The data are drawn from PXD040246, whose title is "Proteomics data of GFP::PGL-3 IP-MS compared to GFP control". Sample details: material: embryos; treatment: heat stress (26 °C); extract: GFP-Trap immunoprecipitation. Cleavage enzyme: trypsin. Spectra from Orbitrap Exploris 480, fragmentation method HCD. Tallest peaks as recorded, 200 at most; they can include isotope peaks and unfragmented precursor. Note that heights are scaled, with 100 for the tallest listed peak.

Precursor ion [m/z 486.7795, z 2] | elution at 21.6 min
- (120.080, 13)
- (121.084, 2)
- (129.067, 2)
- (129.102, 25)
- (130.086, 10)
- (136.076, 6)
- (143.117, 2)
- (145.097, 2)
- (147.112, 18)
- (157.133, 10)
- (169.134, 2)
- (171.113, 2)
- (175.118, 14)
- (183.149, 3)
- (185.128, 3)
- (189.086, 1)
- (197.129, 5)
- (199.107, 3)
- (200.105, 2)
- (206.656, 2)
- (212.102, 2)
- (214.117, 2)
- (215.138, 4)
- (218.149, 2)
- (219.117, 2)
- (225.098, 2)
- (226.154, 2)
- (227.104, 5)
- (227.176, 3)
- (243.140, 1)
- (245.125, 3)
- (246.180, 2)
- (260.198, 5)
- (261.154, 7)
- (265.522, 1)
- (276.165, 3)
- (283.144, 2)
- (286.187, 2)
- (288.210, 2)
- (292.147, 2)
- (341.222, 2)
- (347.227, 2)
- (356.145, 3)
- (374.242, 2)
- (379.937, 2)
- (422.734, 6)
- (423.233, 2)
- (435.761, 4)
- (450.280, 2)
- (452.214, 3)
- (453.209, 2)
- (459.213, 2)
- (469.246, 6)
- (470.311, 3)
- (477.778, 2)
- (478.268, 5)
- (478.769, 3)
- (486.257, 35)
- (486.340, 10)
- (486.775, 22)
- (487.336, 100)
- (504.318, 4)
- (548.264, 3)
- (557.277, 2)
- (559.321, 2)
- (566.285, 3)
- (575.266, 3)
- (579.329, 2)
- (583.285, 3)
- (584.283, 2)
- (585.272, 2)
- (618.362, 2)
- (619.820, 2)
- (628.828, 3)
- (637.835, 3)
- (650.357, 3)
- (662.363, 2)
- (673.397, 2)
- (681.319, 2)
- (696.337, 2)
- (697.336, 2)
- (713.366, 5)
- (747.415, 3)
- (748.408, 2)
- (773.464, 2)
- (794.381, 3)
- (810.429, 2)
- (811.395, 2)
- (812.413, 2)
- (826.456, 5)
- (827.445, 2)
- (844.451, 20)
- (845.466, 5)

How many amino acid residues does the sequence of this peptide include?
A total of 8 residues.

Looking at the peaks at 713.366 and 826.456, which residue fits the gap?
The gap equals 113.090 and corresponds to leucine or isoleucine (L/I), which has a residue mass of 113.084.

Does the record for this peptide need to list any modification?
No.

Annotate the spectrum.
120.080 (F immonium), 121.084 (F immonium+i), 129.102 (y1-H2O), 130.086 (y1-NH3), 147.112 (y1), 226.154 (b2), 260.198 (y2), 422.734 (y7(2+)), 423.233 (y7(2+)+i), 452.214 (b4-NH3), 469.246 (b4), 477.778 (precursor-H2O(2+)), 478.268 (precursor-NH3(2+)), 478.769 (precursor-NH3(2+)+i), 504.318 (y4), 566.285 (b5), 585.272 (internal PENPF), 618.362 (y5), 696.337 (b6-NH3), 697.336 (b6-NH3+i), 713.366 (b6), 747.415 (y6), 826.456 (b7), 827.445 (y7-NH3), 844.451 (y7)

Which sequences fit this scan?
KPENPFIK (prob. 99%)